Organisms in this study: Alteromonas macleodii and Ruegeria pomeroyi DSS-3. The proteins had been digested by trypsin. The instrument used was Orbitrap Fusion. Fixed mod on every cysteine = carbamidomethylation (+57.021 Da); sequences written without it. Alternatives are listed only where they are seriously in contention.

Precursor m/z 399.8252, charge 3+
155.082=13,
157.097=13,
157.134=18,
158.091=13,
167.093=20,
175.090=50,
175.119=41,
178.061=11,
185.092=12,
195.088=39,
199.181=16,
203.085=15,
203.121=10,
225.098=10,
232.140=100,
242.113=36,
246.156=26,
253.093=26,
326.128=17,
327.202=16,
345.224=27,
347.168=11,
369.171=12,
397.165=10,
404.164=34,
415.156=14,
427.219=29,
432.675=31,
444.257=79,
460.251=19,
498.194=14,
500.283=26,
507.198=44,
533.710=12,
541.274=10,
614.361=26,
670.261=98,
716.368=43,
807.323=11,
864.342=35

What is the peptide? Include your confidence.
MAMGHYCDGR 0.99

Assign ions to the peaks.
ion	m/z
y(1)-17	158.09
int GH-28	167.09
a(2)	175.09
y(1)	175.12
int GH	195.09
b(2)	203.09
y(2)	232.14
int MGH	326.13
y(3)	347.17
int AMGH	397.17
y(6)^2	404.16
y(7)^2	432.68
y(8)^2	498.19
y(4)	507.20
y(9)^2	533.71
y(5)	670.26
y(6)	807.32
y(7)	864.34